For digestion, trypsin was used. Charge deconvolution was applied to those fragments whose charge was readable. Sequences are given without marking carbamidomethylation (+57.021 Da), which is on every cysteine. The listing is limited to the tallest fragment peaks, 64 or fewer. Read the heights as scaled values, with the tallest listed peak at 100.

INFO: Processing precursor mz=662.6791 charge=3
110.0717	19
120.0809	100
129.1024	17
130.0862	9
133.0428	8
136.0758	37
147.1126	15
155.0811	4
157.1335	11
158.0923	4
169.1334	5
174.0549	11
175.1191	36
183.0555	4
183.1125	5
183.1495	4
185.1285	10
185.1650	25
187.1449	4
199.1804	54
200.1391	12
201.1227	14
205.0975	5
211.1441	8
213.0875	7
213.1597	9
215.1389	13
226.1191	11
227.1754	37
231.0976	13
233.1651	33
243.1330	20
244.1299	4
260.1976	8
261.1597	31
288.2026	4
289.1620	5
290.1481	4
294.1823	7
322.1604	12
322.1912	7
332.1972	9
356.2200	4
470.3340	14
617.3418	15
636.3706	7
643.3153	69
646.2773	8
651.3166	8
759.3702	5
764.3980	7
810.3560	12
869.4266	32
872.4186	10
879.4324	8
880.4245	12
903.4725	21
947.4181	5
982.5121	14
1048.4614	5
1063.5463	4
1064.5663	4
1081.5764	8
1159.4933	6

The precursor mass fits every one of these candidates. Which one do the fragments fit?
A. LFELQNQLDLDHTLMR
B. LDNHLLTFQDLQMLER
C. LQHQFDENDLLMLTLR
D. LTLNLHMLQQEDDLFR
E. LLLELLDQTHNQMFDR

E: LLLELLDQTHNQMFDR. The matched b and y ions number 2 for A, 1 for B, 2 for C, 3 for D and 8 for E.

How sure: 90%
Peak assignments:
  175.12 y1
  290.15 y2
  810.36 y6
  947.42 y7
  1048.46 y8
  646.28 y10++
  880.42 y14++
  227.18 b2
  158.09 y1-NH3
  1159.49 y9-NH3
  199.18 a2
  356.22 LLE internal
  110.07 immonium H
  120.08 immonium F